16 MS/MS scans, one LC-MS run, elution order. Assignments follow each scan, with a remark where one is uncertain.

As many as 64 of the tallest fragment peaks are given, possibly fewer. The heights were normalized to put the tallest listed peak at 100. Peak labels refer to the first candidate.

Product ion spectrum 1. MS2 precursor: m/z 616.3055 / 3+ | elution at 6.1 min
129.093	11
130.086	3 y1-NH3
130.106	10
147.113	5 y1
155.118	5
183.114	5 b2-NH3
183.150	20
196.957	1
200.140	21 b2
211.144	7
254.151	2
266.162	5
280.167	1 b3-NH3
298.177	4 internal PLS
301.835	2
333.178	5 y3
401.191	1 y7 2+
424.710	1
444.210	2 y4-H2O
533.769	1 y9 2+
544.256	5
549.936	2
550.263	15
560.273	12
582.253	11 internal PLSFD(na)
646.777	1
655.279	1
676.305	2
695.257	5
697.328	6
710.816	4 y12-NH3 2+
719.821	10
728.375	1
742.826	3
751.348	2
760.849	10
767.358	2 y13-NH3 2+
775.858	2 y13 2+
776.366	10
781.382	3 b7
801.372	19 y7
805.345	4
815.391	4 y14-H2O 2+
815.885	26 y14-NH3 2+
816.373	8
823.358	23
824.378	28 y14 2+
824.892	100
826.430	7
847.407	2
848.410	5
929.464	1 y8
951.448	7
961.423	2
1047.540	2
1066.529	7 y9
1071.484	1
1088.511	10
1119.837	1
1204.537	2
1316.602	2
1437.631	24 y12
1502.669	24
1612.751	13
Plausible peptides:
1. AKPLSFDHKPQNEGEK + a sodium ion in place of a proton (+21.982 Da) (site open) (highly likely)

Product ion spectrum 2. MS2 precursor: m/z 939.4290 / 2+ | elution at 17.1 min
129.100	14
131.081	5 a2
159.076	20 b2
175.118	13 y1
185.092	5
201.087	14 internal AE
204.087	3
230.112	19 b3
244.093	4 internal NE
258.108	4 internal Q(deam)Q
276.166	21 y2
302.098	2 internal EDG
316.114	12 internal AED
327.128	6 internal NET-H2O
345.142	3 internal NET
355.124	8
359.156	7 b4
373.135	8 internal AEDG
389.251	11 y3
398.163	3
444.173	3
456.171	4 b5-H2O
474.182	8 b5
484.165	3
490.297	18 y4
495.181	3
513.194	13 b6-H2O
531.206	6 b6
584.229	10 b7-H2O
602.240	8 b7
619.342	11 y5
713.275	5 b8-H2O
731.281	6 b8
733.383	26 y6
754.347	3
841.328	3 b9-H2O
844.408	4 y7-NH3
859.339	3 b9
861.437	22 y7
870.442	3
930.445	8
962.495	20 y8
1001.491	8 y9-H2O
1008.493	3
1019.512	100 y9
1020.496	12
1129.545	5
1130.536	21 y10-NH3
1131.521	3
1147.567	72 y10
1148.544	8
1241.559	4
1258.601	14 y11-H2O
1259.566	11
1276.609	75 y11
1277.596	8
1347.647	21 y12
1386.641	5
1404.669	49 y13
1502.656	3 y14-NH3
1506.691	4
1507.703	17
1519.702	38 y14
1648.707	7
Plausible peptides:
1. SAAEDGAQ(deam)QGTQNETLTR (almost certain)
PTMs: deamidation on Q8
Elemental formula: C73H120N24O34
Cleavages seen: 16 of 17
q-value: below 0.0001

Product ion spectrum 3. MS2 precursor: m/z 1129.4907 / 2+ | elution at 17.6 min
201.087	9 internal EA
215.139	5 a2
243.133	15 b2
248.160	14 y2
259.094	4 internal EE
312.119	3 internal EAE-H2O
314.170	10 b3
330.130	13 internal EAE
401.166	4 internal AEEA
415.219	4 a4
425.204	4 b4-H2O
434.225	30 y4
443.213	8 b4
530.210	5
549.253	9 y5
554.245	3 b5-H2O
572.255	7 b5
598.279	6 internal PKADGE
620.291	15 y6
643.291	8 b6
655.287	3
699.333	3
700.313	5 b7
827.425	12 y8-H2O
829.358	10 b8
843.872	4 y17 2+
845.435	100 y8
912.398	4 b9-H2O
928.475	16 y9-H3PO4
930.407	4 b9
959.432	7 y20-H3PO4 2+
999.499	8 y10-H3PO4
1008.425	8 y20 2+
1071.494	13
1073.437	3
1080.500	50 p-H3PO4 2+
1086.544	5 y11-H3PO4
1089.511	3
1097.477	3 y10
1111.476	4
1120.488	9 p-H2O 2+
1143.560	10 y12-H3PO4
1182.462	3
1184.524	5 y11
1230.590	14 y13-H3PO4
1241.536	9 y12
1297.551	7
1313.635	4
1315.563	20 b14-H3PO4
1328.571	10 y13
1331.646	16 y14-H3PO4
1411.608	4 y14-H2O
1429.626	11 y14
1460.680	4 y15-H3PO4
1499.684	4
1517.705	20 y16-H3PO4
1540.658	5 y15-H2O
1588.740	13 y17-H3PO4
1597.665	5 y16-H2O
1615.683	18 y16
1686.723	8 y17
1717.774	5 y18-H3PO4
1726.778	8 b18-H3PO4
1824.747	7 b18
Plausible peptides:
1. LEAEEAGETSGSAT(ph)PKADGETK (almost certain)
PTMs: phosphorylation on T14
Elemental formula: C88H145N24O43P
Cleavages seen: 16 of 21
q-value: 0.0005

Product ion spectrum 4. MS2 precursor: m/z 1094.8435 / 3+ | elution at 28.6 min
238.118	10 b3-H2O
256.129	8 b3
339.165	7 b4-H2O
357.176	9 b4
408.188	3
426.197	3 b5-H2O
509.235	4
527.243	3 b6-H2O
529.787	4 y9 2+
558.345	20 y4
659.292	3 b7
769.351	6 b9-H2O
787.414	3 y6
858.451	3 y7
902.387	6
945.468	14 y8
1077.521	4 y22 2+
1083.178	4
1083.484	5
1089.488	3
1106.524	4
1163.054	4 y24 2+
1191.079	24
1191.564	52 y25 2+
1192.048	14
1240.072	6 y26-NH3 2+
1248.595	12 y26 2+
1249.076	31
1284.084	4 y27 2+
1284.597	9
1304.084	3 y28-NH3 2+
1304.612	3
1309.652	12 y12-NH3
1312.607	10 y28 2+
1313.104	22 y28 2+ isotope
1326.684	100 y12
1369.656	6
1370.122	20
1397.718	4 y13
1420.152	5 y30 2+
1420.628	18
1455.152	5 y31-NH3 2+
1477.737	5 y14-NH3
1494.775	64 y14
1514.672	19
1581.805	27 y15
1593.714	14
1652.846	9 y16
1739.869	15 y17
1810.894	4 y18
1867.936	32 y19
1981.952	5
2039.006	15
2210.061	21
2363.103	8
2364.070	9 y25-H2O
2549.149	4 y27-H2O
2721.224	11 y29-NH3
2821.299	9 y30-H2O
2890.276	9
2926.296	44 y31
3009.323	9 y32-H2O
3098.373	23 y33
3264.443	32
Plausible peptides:
1. PSATSTNGANGNGNGN(deam)GASASPAPGNLSANDNIRR (about even)
2. PSATSTNGANGNGN(deam)GNGASASPAPGNLSANDNIRR (less likely)
3. PSATSTNGAN(deam)GNGNGNGASASPAPGNLSANDNIRR (less likely)
4. PSATSTNGANGN(deam)GNGNGASASPAPGNLSANDNIRR (less likely)
The doubt is over which residue is modified.

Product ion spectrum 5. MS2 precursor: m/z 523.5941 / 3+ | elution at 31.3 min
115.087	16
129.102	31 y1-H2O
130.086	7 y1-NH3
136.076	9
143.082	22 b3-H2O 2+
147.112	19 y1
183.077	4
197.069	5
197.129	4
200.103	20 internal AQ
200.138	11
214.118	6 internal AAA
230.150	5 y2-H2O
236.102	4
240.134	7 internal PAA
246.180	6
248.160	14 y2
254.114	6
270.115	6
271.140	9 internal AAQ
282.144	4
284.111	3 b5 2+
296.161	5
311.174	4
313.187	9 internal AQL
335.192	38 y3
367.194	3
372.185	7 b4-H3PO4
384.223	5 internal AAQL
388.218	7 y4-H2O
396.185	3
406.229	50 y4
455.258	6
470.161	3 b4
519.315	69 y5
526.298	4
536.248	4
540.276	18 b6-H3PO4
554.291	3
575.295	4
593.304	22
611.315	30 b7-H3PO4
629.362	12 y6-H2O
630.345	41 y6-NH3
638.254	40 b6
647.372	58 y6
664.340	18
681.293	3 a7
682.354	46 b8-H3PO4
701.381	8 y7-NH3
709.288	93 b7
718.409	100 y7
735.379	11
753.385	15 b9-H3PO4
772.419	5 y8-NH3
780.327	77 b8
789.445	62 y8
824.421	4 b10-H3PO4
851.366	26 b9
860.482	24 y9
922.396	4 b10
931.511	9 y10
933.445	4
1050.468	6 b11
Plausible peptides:
1. KSSS(ph)PAAAAAQLASTK (about even)
2. KS(ph)SSPAAAAAQLASTK (less likely)
3. KSS(ph)SPAAAAAQLASTK (less likely)
The doubt is over which residue is modified.

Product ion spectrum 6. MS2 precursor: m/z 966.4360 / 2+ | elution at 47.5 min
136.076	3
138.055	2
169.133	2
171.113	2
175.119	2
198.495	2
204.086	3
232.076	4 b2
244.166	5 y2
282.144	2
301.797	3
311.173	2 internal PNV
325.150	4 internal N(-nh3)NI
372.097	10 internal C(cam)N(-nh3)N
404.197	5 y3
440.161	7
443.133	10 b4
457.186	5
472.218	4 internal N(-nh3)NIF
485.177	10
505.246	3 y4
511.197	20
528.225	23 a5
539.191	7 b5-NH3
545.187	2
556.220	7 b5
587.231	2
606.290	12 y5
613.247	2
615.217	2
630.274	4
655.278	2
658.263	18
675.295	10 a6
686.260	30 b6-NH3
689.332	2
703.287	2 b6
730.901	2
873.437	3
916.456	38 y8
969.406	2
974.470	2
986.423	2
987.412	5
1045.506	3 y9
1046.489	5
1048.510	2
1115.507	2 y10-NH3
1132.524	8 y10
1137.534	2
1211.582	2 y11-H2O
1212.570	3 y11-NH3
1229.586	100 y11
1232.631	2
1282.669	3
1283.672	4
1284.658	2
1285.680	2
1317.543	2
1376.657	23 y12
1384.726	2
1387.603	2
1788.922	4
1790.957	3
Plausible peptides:
1. AC(cam)N(-nh3)NIFPSEPNVTTC(cam)PK (less likely)
2. AC(cam)NN(-nh3)IFPSEPNVTTC(cam)PK (less likely)
The doubt is over which residue is modified.

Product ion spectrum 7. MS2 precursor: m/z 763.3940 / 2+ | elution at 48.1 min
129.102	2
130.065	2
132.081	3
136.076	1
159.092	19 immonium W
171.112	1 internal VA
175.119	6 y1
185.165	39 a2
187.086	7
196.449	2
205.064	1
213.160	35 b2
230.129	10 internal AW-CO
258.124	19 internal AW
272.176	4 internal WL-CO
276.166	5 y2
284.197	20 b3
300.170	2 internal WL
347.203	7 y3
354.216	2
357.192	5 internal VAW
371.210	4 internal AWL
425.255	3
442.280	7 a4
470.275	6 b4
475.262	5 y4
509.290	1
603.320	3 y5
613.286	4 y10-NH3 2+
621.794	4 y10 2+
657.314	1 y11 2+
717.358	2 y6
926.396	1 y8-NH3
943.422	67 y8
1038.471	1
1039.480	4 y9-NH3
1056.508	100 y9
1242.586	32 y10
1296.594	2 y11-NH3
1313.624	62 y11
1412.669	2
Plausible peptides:
1. IVAWLD(-h2o)ENQQATR (more likely than not)
2. IVAWLDE(-h2o)NQQATR (less likely)
The doubt is over which residue is modified.

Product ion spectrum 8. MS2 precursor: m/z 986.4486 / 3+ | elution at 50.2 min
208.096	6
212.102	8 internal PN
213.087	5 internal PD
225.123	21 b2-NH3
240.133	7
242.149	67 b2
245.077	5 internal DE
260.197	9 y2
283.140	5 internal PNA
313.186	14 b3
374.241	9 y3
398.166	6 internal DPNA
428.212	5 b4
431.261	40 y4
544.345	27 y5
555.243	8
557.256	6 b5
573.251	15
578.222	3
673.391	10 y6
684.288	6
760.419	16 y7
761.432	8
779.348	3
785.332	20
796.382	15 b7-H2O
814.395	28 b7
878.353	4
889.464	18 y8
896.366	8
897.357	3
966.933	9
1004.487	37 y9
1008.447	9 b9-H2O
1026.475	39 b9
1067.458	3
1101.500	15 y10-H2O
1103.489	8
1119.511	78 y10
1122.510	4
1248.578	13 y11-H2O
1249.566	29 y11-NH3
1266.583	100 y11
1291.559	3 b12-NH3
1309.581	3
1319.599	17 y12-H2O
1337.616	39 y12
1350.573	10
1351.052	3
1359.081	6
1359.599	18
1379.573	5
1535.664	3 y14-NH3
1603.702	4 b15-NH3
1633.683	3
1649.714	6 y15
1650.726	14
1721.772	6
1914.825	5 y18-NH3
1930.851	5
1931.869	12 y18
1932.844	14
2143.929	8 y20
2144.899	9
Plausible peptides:
1. IQADEKEPDPNAD(-h2o)NTAFDDESELGNLK (more likely than not)
2. IQADEKEPDPNADNT(-h2o)AFDDESELGNLK (less likely)
The doubt is over which residue is modified.

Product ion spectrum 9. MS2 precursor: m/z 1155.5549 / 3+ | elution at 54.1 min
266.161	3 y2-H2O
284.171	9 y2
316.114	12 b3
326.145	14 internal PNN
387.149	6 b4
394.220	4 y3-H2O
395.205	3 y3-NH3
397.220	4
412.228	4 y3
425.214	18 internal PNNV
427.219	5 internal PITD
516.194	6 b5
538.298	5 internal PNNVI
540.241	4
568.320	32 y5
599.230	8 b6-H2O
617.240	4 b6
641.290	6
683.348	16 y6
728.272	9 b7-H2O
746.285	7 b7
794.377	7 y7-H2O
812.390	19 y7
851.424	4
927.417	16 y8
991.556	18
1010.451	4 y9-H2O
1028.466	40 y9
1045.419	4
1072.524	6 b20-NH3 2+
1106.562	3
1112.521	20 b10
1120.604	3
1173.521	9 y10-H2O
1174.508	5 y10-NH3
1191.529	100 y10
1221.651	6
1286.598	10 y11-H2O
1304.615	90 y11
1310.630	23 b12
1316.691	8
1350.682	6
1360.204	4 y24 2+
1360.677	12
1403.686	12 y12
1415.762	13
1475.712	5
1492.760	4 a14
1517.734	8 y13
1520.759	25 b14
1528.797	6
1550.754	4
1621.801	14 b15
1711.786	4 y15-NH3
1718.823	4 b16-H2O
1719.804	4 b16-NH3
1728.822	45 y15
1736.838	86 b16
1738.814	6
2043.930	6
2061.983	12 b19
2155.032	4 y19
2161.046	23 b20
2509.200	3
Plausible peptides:
1. ADEAETEPLRPTPITDPNNVIYTDEN(deam)GVQHK (almost certain)
PTMs: deamidation on N26
Elemental formula: C148H230N40O56
Cleavages seen: 21 of 30
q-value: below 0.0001

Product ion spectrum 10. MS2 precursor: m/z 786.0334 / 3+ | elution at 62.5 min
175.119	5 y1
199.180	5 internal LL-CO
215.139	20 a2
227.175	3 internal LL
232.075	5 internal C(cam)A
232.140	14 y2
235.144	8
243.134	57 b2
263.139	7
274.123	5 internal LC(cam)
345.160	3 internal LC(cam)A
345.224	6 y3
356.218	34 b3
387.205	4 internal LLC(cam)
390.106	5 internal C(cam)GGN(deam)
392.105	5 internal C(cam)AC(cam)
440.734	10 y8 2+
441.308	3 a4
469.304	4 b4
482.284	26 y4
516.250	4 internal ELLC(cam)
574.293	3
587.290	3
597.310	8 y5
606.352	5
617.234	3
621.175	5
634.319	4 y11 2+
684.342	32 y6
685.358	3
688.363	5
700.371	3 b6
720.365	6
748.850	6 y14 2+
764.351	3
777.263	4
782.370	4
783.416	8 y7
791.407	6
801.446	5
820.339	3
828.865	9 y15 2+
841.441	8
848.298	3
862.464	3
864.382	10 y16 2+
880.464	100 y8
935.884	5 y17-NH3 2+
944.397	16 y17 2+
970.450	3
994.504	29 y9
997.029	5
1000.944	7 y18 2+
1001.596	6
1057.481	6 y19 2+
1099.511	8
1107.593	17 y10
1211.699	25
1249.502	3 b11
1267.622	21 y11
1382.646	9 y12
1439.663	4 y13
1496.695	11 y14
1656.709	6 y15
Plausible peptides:
1. IELLC(cam)AC(cam)GGN(deam)C(cam)LNPVSDHIGR (almost certain)
PTMs: carbamidomethylation on C5, carbamidomethylation on C7, deamidation on N10 and carbamidomethylation on C11
Elemental formula: C96H158N30O33S3
Cleavages seen: 19 of 20
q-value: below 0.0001

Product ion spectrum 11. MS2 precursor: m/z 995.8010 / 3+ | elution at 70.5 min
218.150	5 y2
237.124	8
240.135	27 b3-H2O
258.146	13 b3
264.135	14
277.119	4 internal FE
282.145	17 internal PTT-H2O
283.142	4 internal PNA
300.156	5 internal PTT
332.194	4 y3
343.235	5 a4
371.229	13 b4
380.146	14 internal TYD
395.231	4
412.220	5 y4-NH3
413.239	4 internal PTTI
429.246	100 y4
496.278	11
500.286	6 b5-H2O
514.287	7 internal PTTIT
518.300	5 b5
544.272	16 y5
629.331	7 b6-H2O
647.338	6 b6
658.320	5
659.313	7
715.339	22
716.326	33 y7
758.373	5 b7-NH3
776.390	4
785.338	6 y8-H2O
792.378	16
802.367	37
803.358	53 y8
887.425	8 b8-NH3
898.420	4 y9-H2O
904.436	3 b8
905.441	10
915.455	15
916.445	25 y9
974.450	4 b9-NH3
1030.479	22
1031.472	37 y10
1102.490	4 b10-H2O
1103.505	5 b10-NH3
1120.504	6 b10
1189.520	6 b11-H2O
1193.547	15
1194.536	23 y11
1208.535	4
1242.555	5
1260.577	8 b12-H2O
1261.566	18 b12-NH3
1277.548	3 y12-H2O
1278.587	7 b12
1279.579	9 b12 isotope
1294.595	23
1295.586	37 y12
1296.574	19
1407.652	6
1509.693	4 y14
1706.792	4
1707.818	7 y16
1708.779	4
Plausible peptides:
1. GTVIFEQESESAPTTITYDISGN(deam)DPNAK (more likely than not)
2. GTVIFEQ(deam)ESESAPTTITYDISGNDPNAK (less likely)
The doubt is over which residue is modified.

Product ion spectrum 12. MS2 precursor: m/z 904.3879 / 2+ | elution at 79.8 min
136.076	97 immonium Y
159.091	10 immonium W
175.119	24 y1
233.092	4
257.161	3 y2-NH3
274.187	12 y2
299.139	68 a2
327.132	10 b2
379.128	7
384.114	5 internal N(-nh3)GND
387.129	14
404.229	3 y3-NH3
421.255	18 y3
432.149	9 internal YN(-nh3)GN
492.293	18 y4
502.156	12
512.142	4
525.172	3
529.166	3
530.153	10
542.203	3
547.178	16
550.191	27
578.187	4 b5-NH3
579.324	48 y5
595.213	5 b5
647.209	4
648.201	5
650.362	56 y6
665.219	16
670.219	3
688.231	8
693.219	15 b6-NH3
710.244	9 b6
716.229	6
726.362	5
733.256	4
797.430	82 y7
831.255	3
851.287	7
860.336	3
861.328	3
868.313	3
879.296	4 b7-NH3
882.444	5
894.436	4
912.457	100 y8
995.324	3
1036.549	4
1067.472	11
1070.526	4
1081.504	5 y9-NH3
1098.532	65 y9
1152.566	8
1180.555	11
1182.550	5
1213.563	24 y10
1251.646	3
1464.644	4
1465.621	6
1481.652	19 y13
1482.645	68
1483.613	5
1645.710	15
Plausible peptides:
1. YYN(-nh3)GNDWDFASAFVR (about even)
2. YYNGN(-nh3)DWDFASAFVR (less likely)
The doubt is over which residue is modified.

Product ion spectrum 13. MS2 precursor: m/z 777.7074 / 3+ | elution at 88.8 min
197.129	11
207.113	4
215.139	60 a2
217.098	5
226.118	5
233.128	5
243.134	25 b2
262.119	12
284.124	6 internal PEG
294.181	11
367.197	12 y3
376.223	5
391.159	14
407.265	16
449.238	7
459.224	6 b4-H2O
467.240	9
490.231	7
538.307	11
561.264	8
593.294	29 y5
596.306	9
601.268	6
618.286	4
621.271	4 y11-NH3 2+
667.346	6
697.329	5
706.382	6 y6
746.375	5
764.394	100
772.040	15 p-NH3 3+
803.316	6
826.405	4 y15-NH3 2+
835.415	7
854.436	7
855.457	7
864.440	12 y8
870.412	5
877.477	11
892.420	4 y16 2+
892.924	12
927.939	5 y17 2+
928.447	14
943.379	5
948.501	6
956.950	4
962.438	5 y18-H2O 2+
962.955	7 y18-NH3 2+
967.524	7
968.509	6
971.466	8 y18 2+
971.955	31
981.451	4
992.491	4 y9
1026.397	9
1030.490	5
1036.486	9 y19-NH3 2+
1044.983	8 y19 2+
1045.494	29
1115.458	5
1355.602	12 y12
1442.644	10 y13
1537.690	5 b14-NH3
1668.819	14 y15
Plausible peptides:
1. ELFSADLLSPEVQSALPEGYK with a calcium ion in place of two protons (+37.947 Da) (unlocalised) (highly likely)

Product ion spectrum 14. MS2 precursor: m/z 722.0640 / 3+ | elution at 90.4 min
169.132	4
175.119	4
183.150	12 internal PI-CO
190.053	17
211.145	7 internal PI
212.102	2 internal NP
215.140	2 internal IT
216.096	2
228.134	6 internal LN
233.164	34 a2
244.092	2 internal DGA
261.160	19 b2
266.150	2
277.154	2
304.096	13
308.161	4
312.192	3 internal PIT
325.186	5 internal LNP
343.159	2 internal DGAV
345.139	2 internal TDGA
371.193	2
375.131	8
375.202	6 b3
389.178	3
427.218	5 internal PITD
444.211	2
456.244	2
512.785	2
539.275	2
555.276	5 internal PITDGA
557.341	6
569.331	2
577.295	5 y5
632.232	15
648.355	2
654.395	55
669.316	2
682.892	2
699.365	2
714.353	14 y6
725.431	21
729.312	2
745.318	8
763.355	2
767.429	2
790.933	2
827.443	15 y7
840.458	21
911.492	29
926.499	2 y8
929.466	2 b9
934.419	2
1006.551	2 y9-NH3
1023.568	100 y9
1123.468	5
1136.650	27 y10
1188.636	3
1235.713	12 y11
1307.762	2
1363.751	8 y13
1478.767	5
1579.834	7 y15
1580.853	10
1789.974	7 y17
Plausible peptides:
1. FLNPITDGAVLPVLHLN(-nh3)GYK (more likely than not)

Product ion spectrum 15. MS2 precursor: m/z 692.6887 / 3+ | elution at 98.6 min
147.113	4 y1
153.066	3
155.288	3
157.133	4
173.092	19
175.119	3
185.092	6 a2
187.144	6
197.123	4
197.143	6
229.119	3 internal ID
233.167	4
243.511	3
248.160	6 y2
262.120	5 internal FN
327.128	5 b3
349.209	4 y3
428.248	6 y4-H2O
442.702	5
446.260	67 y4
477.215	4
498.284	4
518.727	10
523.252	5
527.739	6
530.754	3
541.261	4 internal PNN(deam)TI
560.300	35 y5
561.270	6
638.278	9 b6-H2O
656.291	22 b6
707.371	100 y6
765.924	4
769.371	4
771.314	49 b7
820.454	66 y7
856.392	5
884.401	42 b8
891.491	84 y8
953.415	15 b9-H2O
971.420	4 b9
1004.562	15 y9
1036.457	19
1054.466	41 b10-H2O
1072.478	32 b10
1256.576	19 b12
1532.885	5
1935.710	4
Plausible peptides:
1. DPNN(deam)TIDISTLALFNPTTK (highly likely)
2. DPN(deam)NTIDISTLALFNPTTK (less likely)
The doubt is over which residue is modified.
PTMs: deamidation on N4
Elemental formula: C91H146N22O33
Cleavages seen: 14 of 18
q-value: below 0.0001

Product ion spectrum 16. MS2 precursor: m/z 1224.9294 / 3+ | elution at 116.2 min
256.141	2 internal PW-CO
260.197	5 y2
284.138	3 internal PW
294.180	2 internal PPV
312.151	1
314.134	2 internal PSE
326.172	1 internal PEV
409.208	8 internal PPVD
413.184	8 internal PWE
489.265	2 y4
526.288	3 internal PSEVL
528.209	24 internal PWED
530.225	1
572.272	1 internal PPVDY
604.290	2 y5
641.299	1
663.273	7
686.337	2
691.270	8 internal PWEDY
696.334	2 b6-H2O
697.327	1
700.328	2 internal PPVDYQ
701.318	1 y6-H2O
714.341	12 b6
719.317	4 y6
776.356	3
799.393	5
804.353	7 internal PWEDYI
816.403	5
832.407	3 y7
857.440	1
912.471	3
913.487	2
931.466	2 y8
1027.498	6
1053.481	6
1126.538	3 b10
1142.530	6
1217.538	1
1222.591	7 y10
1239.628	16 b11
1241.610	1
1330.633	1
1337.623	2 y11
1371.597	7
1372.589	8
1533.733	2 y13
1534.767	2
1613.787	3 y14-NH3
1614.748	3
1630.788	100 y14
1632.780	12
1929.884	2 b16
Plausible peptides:
1. W(diox)IGPEVPSEVLPWEDYIPPVDYQVIDDNDIK (less likely)

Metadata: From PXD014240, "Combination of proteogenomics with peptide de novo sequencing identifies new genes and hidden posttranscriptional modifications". Sample: Sordaria macrospora. Experimental condition: strain: R19027 (wild type); genotype: wild type; genome: PRJNA391581; material: mycelium; time: 7 days; medium: BMM liquid medium; method: trypsin digestion, pH 8. Digestion protease: trypsin.